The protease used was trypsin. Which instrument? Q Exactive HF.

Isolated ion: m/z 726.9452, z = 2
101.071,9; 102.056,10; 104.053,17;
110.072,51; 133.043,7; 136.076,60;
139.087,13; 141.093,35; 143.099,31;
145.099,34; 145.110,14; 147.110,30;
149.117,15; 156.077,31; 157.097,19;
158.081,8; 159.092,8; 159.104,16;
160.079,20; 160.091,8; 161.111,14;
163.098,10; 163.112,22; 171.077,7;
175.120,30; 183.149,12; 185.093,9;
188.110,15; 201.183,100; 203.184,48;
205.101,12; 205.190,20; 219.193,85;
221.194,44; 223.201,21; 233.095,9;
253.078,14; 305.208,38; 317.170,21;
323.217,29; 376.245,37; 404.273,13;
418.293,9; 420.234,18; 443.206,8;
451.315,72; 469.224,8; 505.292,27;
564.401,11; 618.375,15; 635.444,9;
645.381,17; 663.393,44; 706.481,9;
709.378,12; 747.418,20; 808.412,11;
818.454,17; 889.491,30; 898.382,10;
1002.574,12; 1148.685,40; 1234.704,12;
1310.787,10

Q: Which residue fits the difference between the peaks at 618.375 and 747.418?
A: The separation is 129.043, consistent with glutamate (E) at residue mass 129.043.

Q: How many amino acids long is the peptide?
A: Residue count: 8.

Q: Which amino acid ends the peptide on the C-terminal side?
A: K = lysine.

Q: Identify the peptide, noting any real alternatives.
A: [iTRAQ8plex]-AELEAALK[iTRAQ8plex]
Reliability: high

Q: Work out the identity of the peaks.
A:
102.056 imm E
376.245 b1
451.315 y1
505.292 b2
564.401 y2
618.375 b3
635.444 y3
706.481 y4
747.418 b4
818.454 b5
889.491 b6
1002.574 b7

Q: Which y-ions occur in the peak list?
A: y1, y2, y3 and y4.

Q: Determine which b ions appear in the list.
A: b1, b2, b3, b4, b5, b6 and b7.

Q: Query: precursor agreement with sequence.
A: The calculated m/z is 726.9477, so the error is -3.5 ppm.